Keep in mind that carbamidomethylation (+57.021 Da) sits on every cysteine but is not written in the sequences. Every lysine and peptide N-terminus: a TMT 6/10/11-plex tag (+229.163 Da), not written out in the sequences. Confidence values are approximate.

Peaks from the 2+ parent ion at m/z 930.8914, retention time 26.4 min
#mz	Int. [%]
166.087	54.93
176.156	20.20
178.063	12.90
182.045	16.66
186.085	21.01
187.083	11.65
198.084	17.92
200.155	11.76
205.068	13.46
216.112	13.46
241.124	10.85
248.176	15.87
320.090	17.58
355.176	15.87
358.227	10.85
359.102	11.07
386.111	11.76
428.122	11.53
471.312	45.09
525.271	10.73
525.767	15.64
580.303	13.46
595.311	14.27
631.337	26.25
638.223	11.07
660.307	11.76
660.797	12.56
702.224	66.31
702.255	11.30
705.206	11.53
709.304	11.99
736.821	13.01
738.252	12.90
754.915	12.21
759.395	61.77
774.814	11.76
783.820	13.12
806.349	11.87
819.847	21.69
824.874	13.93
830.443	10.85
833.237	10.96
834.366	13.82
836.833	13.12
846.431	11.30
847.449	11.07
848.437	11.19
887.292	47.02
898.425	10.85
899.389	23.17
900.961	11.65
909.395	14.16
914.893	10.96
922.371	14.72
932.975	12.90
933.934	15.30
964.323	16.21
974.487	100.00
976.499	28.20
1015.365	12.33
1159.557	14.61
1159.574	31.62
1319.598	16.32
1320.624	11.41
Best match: QLCQSQGQCDM(ox)GGF (0.99)
Elemental formula: C71[13C]4H118N21[15N]O27S3 | Calculated mass: 1859.7803 Da | Precursor error: -6.5 ppm | Intensity explained: 45% | Cleavages seen: 9 of 13 | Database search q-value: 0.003 | From protein: Hydroxyproline O-arabinosyltransferase-like domain-containing protein (HaLaN_12328, A0A699Z0D0) | Neutral mass: 1859.768 Da | Cleavage: one end was not made by the enzyme | Stretches of unproven order: G7-Q8, D10-G13
Fragment ions: 166.087 = y1, 702.224 = y6, 887.292 = y8, 1015.365 = y9, 358.227 = b1, 471.312 = b2, 631.337 = b3, 759.395 = b4, 846.431 = b5, 974.487 = b6, 1159.574 = b8, 1319.598 = b9, 638.223 = y6-CH4SO, 922.371 = prec-NH3(2+), 186.085 = int QG, 320.090 = int DM(ox)G

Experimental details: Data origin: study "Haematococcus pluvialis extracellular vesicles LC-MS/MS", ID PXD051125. The sample: organism: Haematococcus pluvialis; material: extracellular vesicles from culture medium; treatment: high light (350 µmol/m2/s) and sodium acetate (45 mM) stress; extract: exosome protein extraction kit, tryptic peptides; method: TMT labelling, HPLC fractionation, LC-MS/MS. The protease used was trypsin.